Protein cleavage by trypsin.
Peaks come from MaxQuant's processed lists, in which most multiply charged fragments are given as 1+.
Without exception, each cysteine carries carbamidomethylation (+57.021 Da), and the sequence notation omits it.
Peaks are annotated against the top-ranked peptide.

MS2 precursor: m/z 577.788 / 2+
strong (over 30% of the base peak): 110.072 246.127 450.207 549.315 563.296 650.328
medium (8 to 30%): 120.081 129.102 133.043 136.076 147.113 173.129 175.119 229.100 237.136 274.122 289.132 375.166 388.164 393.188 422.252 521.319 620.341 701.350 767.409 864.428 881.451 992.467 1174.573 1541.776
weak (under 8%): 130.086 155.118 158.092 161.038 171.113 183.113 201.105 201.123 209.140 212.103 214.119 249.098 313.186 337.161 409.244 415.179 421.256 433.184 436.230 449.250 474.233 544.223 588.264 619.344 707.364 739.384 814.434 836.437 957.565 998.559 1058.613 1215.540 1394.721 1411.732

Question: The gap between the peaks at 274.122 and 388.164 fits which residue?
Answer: The step is 114.042; asparagine (N) has residue mass 114.043 and matches it.

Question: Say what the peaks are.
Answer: 147.11 -> y1 | 409.24 -> y3 | 620.34 -> y5 | 767.41 -> y6 | 881.45 -> y7 | 274.12 -> b2 | 388.16 -> b3 | 129.10 -> y1-H2O | 130.09 -> y1-NH3 | 864.43 -> y7-NH3 | 133.04 -> a1 | 246.13 -> a2 | 375.17 -> internal PNY | 474.23 -> internal PNYV | 120.08 -> immonium F | 136.08 -> immonium Y

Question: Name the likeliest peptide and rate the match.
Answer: CINFPNYVK
Chance of being right: 99%

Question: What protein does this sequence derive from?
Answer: Fanconi anemia group D2 protein (LOC118262539, A0A9R0CUR9, Spodoptera frugiperda), residues 252 to 260 (other genes whose proteins hold it: 1).

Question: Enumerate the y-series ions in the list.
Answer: y1, y3, y5, y6 and y7.

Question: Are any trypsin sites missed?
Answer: None.

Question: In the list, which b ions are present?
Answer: b2 and b3.